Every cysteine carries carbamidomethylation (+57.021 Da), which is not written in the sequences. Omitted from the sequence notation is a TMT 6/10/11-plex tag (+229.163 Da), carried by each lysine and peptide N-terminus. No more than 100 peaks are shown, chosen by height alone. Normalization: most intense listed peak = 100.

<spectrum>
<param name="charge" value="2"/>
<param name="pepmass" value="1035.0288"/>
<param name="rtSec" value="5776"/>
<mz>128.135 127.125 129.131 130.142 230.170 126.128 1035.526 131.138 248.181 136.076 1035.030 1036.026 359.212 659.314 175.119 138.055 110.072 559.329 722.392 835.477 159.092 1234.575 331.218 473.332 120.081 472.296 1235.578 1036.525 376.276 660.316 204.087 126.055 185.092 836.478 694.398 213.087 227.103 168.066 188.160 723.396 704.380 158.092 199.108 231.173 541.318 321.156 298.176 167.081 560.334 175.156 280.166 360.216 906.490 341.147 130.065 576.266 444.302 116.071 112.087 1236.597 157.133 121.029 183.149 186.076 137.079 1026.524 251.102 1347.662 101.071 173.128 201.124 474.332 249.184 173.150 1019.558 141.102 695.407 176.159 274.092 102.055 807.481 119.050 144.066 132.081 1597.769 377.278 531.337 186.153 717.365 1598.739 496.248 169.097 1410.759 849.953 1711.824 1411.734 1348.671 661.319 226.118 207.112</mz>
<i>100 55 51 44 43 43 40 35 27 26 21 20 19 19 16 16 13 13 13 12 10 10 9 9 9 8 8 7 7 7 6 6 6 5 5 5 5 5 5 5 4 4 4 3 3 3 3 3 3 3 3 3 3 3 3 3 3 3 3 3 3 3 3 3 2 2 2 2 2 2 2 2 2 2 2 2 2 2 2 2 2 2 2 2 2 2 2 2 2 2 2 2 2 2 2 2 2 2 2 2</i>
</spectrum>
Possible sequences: {"ELSYLPSLYDYSAYR": "99%"}
PTMs: only the fixed ones
Elemental formula: C94[13C]4H142N19[15N]O29
Theoretical neutral mass: 2068.0356 Da
Precursor mass error: +3.6 ppm
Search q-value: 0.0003
Taxon: Bos taurus
Order not shown by the fragments: P6-S7, L8-D10, S12-Y14
Fragment assignments:
m/z 175.119: y1
m/z 496.248: y4
m/z 659.314: y5
m/z 1234.575: y10
m/z 1347.662: y11
m/z 1597.769: y13
m/z 359.212: b1
m/z 472.296: b2
m/z 559.329: b3
m/z 722.392: b4
m/z 835.477: b5
m/z 1019.558: b7
m/z 158.092: y1-NH3
m/z 321.156: y2-NH3
m/z 541.318: b3-H2O
m/z 704.380: b4-H2O
m/z 331.218: a1
m/z 444.302: a2
m/z 531.337: a3
m/z 694.398: a4
m/z 807.481: a5
m/z 1026.524: precursor-NH3^2+
m/z 1035.030: precursor^2+
m/z 167.081: internal-PS-H2O
m/z 173.128: internal-LS-CO
m/z 185.092: internal-PS
m/z 201.124: internal-LS
m/z 251.102: internal-SY
m/z 280.166: internal-LPS-H2O
m/z 298.176: internal-LPS
m/z 576.266: internal-PSLYD
m/z 102.055: E immonium
m/z 112.087: R-NH3 immonium
m/z 136.076: Y immonium
m/z 230.170: intact tag
m/z 126.128: tag reporter
m/z 127.125: tag reporter
m/z 128.135: tag reporter
m/z 129.131: tag reporter
m/z 130.142: tag reporter
m/z 131.138: tag reporter
m/z 137.079: Y immonium iso1
m/z 231.173: intact tag iso1
m/z 360.216: b1 iso1
m/z 560.334: b3 iso1
m/z 660.316: y5 iso1
m/z 661.319: y5 iso2
m/z 695.407: a4 iso1
m/z 723.396: b4 iso1
m/z 836.478: b5 iso1
m/z 1035.526: precursor^2+ iso1
m/z 1036.026: precursor^2+ iso2
m/z 1036.525: precursor^2+ iso3
m/z 1235.578: y10 iso1
m/z 1348.671: y11 iso1

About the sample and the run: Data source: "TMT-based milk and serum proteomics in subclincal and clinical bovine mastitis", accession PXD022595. Sample: Bos taurus. Conditions of this sample: material: serum. The proteins underwent trypsin digestion. The instrument in this experiment was Q Exactive.